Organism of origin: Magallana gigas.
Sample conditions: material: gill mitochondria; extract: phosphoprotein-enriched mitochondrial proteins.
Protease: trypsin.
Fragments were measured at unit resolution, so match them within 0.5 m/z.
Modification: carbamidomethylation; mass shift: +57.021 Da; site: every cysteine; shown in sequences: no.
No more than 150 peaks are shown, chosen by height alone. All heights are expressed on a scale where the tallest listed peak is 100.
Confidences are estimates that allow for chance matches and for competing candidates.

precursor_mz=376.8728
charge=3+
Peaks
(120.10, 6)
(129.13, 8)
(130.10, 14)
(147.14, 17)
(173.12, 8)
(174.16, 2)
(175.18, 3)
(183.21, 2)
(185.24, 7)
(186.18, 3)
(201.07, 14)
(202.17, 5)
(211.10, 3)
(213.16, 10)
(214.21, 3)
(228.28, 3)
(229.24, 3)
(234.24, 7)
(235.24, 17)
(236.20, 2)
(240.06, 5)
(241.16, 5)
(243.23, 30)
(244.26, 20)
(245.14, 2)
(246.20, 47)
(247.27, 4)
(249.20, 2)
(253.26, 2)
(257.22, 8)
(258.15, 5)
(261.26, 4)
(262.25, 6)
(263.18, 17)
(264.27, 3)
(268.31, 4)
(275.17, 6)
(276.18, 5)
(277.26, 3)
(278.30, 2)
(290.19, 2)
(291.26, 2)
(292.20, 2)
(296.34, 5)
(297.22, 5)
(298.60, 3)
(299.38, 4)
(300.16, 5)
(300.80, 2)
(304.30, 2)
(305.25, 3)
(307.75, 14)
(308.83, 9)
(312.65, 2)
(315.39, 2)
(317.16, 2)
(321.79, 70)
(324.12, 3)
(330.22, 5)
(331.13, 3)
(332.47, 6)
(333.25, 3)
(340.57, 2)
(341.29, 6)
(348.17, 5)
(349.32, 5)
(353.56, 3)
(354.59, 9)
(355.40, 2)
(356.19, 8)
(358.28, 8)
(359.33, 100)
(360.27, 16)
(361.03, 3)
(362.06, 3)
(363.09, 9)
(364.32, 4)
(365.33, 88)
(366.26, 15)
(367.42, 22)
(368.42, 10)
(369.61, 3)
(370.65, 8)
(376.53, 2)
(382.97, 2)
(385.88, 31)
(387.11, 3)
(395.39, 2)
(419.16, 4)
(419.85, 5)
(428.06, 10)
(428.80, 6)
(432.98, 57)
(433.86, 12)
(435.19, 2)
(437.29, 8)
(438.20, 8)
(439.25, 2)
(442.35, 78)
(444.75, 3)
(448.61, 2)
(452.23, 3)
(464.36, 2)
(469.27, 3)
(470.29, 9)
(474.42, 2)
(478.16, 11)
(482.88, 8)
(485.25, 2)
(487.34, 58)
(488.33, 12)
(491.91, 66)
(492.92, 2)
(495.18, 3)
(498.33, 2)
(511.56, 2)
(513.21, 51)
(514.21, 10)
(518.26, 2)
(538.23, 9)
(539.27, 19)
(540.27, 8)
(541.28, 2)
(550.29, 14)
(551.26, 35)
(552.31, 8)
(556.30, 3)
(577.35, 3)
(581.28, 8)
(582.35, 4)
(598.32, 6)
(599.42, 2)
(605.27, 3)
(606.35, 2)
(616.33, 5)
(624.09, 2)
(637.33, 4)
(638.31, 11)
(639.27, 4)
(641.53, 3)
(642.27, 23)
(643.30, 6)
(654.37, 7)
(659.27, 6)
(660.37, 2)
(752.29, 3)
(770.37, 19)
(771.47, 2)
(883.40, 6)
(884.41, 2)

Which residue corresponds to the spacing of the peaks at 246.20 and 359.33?
gap=113.13; residue=leucine or isoleucine (L/I); residue mass=113.08

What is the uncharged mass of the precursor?
Taking the proton mass 1.00728 off the m/z and then multiplying by 3 gives 1127.597 Da.

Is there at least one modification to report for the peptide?
No, there is none to report.

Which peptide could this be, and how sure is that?
DHLFEQIVK
How sure: high

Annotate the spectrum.
- y3, 359.33
- b7++, 442.35
- b5++, 321.79
- b8++, 491.91
- y4, 487.34
- b4, 513.21
- y2, 246.20
- b6++, 385.88
- b5, 642.27
- b6, 770.37
- y1, 147.14
- y3 isotope, 360.27
- y1-NH3, 130.10
- y4 isotope, 488.33
- b4 isotope, 514.21
- y4-NH3, 470.29
- y1-H2O, 129.13
- b4++, 257.22
- imm F, 120.10
- b5 isotope, 643.30
- b7, 883.40
- y5, 616.33
- b6 isotope, 771.47
- b7 isotope, 884.41

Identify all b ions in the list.
b4, b5, b6, b7 and b8.